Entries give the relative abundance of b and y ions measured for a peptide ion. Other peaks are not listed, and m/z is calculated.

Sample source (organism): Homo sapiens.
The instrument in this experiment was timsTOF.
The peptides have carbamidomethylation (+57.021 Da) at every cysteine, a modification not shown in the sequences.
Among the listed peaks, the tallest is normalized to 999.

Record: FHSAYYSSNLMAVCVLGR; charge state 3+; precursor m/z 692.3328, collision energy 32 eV
	232.1404; 283 (y(2))
	285.1346; 169 (b(2))
	345.2245; 253 (y(3))
	352.1996; 343 (y(6)++)
	372.1666; 214 (b(3))
	443.2037; 274 (b(4))
	444.2929; 160 (y(4))
	453.2384; 325 (y(8)++)
	529.2224; 247 (b(9)++)
	585.7643; 241 (b(10)++)
	604.3235; 328 (y(5))
	606.2671; 211 (b(5))
	651.2846; 169 (b(11)++)
	686.8032; 319 (b(12)++)
	703.3920; 259 (y(6))
	736.3373; 184 (b(13)++)
	769.3304; 33 (b(6))
	774.4291; 999 (y(7))
	856.3624; 214 (b(7))
	905.4695; 226 (y(8))
	943.3945; 289 (b(8))
	1018.5536; 96 (y(9))
	1057.4374; 156 (b(9))
	1170.5215; 232 (b(10))

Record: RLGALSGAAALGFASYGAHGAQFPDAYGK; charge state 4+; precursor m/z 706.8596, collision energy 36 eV
	204.1343; 350 (y(2))
	363.7165; 802 (b(8)++)
	367.1976; 379 (y(3))
	398.2510; 271 (b(4))
	399.2350; 586 (b(9)++)
	434.7536; 709 (b(10)++)
	438.2347; 979 (y(4))
	511.3351; 999 (b(5))
	519.8063; 635 (b(12)++)
	553.2617; 143 (y(5))
	595.7831; 448 (y(11)++)
	598.3671; 261 (b(6))
	650.3144; 615 (y(6))
	655.3886; 551 (b(7))
	659.8124; 359 (y(13)++)
	726.4257; 787 (b(8))
	741.3441; 344 (y(14)++)
	782.4175; 226 (b(17)++)
	784.8600; 315 (y(15)++)
	797.3828; 443 (y(7))
	797.4628; 418 (b(9))
	820.3786; 384 (y(16)++)
	868.4999; 753 (b(10))
	893.9128; 369 (y(17)++)
	922.4235; 723 (y(18)++)
	978.9656; 404 (y(19)++)
	981.5840; 492 (b(11))
	1014.4841; 276 (y(20)++)
	1038.6055; 315 (b(12))
	1050.0027; 280 (y(21)++)
	1053.5000; 143 (y(10))
	1185.6738; 103 (b(13))
	1190.5590; 236 (y(11))

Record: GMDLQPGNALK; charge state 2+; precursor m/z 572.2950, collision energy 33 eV
	304.0962; 183 (b(3))
	331.2340; 173 (y(3))
	417.1802; 154 (b(4))
	502.2984; 292 (y(5))
	545.2388; 247 (b(5))
	599.3511; 999 (y(6))
	699.3130; 56 (b(7))
	727.4097; 226 (y(7))
	840.4938; 170 (y(8))
	955.5208; 101 (y(9))

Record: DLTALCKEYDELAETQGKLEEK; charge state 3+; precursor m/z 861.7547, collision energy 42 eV
	330.1660; 309 (b(3))
	401.2031; 526 (b(4))
	466.7560; 999 (y(8)++)
	514.2872; 434 (b(5))
	531.2773; 572 (y(9)++)
	605.2764; 171 (b(10)++)
	646.3770; 375 (y(5))
	669.7977; 513 (b(11)++)
	674.3178; 131 (b(6))
	687.8592; 762 (y(12)++)
	703.3985; 579 (y(6))
	761.8583; 743 (b(13)++)
	831.4570; 598 (y(7))
	891.4256; 493 (y(15)++)
	931.4553; 480 (b(8))
	955.4731; 355 (y(16)++)
	1035.4884; 519 (y(17)++)
	1061.5474; 434 (y(9))
	1090.0330; 579 (b(19)++)
	1092.0305; 500 (y(18)++)
	1094.5187; 309 (b(9))
	1132.5845; 131 (y(10))
	1154.5543; 427 (b(20)++)
	1178.0729; 532 (y(20)++)
	1245.6685; 519 (y(11))
	1338.5883; 66 (b(11))

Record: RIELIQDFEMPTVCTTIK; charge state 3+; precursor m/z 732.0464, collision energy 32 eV
	361.1993; 463 (y(6)++)
	377.2345; 424 (b(6)++)
	399.2350; 301 (b(3))
	434.7480; 536 (b(7)++)
	460.2495; 999 (y(8)++)
	462.2922; 262 (y(4))
	508.2822; 686 (b(8)++)
	512.3191; 463 (b(4))
	525.7698; 385 (y(9)++)
	572.8035; 463 (b(9)++)
	622.3229; 279 (y(5))
	625.4032; 709 (b(5))
	638.3237; 67 (b(10)++)
	721.3913; 519 (y(6))
	737.3740; 491 (b(12)++)
	753.4617; 117 (b(6))
	822.4390; 380 (y(7))
	868.4887; 530 (b(7))
	919.4918; 686 (y(8))
	1015.5571; 469 (b(8))
	1050.5322; 329 (y(9))
	1144.5997; 547 (b(9))
	1179.5748; 223 (y(10))
	1275.6401; 396 (b(10))

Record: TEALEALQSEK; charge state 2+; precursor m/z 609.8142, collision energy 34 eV
	231.0975; 475 (b(2))
	302.1347; 550 (b(3))
	491.2460; 390 (y(4))
	544.2613; 278 (b(5))
	604.3301; 999 (y(5))
	675.3672; 588 (y(6))
	804.4098; 182 (y(7))
	917.4938; 438 (y(8))
	988.5309; 192 (y(9))
	1117.5735; 305 (y(10))

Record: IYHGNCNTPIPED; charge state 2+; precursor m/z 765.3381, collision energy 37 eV
	360.1401; 999 (y(3))
	414.2136; 216 (b(3))
	471.2350; 129 (b(4))
	473.2242; 180 (y(4))
	570.2770; 267 (y(5))
	585.2780; 290 (b(5))
	745.3086; 83 (b(6))
	859.3516; 253 (b(7))
	960.3992; 262 (b(8))
	1057.4520; 46 (b(9))
	1170.5360; 193 (b(10))

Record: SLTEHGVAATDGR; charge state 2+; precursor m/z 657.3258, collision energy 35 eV
	232.1404; 438 (y(2))
	519.2521; 299 (y(5))
	568.2725; 284 (b(5))
	590.2892; 554 (y(6))
	689.3577; 547 (y(7))
	724.3624; 102 (b(7))
	746.3792; 926 (y(8))
	795.3995; 999 (b(8))
	883.4380; 241 (y(9))
	967.4843; 372 (b(10))
	1082.5112; 430 (b(11))

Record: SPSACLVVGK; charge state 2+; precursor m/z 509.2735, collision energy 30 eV
	303.2027; 645 (y(3))
	402.2711; 569 (y(4))
	503.1919; 465 (b(5))
	515.3552; 347 (y(5))
	616.2759; 132 (b(6))
	675.3858; 999 (y(6))
	715.3444; 437 (b(7))
	746.4229; 659 (y(7))
	814.4128; 444 (b(8))
	833.4550; 943 (y(8))
	930.5077; 160 (y(9))